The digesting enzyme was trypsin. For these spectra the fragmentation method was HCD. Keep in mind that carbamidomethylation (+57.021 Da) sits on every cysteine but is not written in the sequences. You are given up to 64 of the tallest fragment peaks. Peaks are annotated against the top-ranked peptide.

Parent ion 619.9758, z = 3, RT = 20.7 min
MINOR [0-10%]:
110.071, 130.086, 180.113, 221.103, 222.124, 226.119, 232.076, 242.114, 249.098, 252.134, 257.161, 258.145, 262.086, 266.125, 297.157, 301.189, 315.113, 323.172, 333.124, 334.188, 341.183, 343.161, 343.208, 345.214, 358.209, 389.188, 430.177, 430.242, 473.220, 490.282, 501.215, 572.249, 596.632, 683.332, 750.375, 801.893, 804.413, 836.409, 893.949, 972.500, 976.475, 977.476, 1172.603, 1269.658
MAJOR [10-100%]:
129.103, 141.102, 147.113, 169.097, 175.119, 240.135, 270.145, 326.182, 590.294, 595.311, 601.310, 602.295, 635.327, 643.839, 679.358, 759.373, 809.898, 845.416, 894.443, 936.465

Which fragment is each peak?
imm(H) (110.071); a2 (141.102); b2 (169.097); y1 (175.119); b3-H2O (222.124); int PAG (226.119); int CA (232.076); b3 (240.135); int PAT-H2O (252.134); int TC (262.086); int PAT (270.145); int ATC-H2O (315.113); b4-H2O (323.172); y3-NH3 (326.182); int ATC (333.124); b4 (341.183); y3 (343.208); int PATC (430.177); y4 (430.242); a5 (473.220); b5 (501.215); b6 (572.249); y12²⁺ (595.311); y13-NH3²⁺ (635.327); y13²⁺ (643.839); y14²⁺ (679.358); y15²⁺ (759.373); y16²⁺ (809.898); y17-H2O²⁺ (836.409); y17²⁺ (845.416); y18²⁺ (893.949); y18²⁺+i (894.443); y10 (936.465); y12-NH3 (1172.603)

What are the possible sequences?
1. APATCAPPRPAGSGHSPAR (confidence 0.99)

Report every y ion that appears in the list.
y1, y3, y4, y10, y12, y13, y14, y15, y16, y17 and y18.